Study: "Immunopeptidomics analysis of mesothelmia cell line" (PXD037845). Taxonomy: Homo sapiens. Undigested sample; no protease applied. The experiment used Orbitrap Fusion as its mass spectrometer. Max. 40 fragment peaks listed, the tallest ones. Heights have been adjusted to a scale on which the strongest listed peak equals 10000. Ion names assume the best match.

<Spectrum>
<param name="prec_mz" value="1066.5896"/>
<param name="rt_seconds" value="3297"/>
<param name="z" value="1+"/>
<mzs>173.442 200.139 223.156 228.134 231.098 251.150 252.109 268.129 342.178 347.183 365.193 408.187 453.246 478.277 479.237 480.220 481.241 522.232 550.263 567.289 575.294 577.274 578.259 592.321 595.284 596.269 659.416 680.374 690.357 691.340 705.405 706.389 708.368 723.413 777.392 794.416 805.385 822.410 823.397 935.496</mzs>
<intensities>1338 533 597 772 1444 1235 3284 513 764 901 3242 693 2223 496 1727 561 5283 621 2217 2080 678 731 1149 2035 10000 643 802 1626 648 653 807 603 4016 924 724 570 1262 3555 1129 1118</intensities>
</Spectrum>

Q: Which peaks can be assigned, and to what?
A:
200.14 → internal NI-CO
223.16 → internal IH-CO
228.13 → internal NI
231.10 → b2
251.15 → internal IH
252.11 → internal HN
342.18 → internal NIN
365.19 → internal IHN
453.25 → a4
478.28 → internal IHNI
479.24 → internal HNIN
481.24 → b4
567.29 → a5
577.27 → b5-H2O
578.26 → b5-NH3
595.28 → b5
680.37 → a6
690.36 → b6-H2O
691.34 → b6-NH3
706.39 → y6-NH3
708.37 → b6
723.41 → y6
794.42 → a7
805.39 → b7-NH3
822.41 → b7
935.50 → b8

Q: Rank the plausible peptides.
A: TEIHNINII [confident, 99%]

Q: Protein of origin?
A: Outer kinetochore KNL1 complex subunit KNL1 (KNL1, Q8NG31), residues 1629 to 1637.

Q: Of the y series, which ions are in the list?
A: y6.